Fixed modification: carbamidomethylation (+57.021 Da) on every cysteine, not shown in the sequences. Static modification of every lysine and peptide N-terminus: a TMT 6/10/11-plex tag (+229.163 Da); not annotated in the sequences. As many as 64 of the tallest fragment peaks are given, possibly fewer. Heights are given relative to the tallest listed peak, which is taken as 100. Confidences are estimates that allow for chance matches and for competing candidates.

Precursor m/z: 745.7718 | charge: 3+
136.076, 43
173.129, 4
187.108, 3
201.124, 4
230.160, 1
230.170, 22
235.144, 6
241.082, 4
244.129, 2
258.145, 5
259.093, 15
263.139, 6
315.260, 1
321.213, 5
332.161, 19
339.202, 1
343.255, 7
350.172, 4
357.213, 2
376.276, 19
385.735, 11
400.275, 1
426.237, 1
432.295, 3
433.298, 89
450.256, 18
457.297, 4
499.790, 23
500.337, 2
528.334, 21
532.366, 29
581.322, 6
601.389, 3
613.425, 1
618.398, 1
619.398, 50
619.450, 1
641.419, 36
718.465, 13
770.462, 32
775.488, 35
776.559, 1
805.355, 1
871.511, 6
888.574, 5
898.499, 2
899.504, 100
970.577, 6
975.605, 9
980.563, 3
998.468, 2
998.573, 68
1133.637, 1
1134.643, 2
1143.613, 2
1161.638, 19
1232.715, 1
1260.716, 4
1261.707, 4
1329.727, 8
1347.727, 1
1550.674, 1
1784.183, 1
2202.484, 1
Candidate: IGGAIEEVYVSLGVSVGK
Probability: 99%
Could also be: none
Calculated mass: 2234.2928 Da; Error: +0.4 ppm; Bond coverage: 17 of 17; Protein match: Complement component C8 beta chain (C8B, P07358); Position in protein: 385-402; Protein's organism: Homo sapiens
Peak assignments: 136.076 is immonium Y; 173.129 is internal-SL-CO; 187.108 is internal-VS; 201.124 is internal-SL; 230.170 is whole tag; 235.144 is internal-VY-CO; 241.082 is internal-EE-H2O; 244.129 is internal-GVS; 258.145 is internal-SLG; 259.093 is internal-EE; 263.139 is internal-VY; 315.260 is a1; 332.161 is internal-YVS-H2O; 343.255 is b1; 350.172 is internal-YVS; 357.213 is internal-VSLG; 376.276 is y1; 400.275 is b2; 433.298 is y2; 457.297 is b3; 500.337 is a4; 528.334 is b4; 532.366 is y3; 601.389 is y4-H2O; 613.425 is a5; 619.398 is y4; 641.419 is b5; 718.465 is y5; 770.462 is b6; 775.488 is y6; 871.511 is a7; 888.574 is y7; 899.504 is b7; 970.577 is a8; 975.605 is y8; 980.563 is b8-H2O; 998.573 is b8; 1133.637 is a9; 1134.643 is a9 isotope; 1161.638 is b9; 1232.715 is a10; 1260.716 is b10; 1329.727 is b11-H2O; 1347.727 is b11

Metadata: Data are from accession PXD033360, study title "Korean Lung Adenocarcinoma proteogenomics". Biological source: Homo sapiens. Sample details: material: lung tissue; clinical group: never-smoker lung adenocarcinoma without EGFR or ALK alteration; extract: tryptic peptides, high-pH reversed-phase fraction, global proteome; fraction: 17. The digestion used trypsin. Mass spectrometer Q Exactive, fragmentation HCD.